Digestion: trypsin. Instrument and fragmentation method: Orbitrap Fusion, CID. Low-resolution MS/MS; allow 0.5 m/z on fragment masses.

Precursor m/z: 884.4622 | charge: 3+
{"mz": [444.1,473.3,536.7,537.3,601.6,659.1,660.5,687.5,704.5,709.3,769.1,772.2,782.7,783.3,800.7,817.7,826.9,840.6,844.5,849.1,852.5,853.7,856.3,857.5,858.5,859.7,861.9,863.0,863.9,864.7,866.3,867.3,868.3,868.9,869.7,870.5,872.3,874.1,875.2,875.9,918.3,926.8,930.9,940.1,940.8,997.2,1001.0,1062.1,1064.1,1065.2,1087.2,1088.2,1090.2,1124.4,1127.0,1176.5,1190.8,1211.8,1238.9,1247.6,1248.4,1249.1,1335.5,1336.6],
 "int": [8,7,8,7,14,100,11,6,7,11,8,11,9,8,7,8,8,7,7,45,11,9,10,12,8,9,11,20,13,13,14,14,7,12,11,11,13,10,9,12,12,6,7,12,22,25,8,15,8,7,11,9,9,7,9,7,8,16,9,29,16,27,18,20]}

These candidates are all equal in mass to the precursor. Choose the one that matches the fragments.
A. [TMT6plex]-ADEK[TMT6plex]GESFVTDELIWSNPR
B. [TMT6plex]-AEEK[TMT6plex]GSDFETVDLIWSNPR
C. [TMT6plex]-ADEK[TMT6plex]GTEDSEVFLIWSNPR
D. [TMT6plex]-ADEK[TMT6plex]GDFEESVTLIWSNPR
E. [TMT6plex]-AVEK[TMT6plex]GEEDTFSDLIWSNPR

The answer is [TMT6plex]-AVEK[TMT6plex]GEEDTFSDLIWSNPR, option E.

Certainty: 99%
Matched peaks: y4+ = 473.3, y6+ = 772.2, y11+ = 1335.5, y16++ = 1062.1, y17++ = 1127.0, y18++ = 1176.5, b4++ = 444.1, b7++ = 601.6, b9++ = 709.3, b11++ = 826.9, b13++ = 940.8, b14++ = 997.2, b15++ = 1090.2, b17++ = 1190.8, b8++ or y5+ = 659.1